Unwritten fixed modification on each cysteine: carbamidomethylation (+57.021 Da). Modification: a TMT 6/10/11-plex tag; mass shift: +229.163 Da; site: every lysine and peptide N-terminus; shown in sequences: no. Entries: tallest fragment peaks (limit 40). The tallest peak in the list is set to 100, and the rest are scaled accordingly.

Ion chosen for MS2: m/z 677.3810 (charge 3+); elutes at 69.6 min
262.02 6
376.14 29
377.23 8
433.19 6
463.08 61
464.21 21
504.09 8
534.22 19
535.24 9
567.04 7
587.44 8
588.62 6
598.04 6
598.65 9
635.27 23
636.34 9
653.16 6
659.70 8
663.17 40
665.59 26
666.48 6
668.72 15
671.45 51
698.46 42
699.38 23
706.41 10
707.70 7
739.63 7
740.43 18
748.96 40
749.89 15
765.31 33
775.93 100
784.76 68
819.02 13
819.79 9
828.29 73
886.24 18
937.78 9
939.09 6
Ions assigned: {"376.14": "y1", "377.23": "y1 13C", "463.08": "y2", "464.21": "y2 13C", "534.22": "y3", "535.24": "y3 13C", "598.65": "b9++", "635.27": "y4", "636.34": "y4 13C", "663.17": "b10++", "671.45": "p-H2O+++", "698.46": "b11++", "706.41": "y5", "748.96": "b12++", "775.93": "y13++", "784.76": "b13++", "819.02": "b14-H2O++", "828.29": "b14++"}
Peptide: LHSAQTSIQEATASK (near certain)
Molecular formula: C81[13C]8H150N22[15N]2O29
Monoisotopic mass: 2029.1210 Da
Error: +0.1 ppm
Explained intensity: 71%
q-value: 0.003
Protein match: Nuclear pore membrane glycoprotein 210 (Nup210, Q9QY81)
Protein's organism: Mus musculus
Precursor neutral mass: 2029.121 Da

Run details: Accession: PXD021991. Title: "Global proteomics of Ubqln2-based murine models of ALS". Species in the dataset: Homo sapiens and Mus musculus. Experimental condition: material: hippocampus; tmt channels: Ubqln2 knockout and wild type littermates mixed; method: TMT10-plex SPS-MS3, Orbitrap Fusion; fraction: 9. Digested with trypsin. Fragmentation was carried out by CID. The fragment scans are low resolution (about ±0.5 m/z).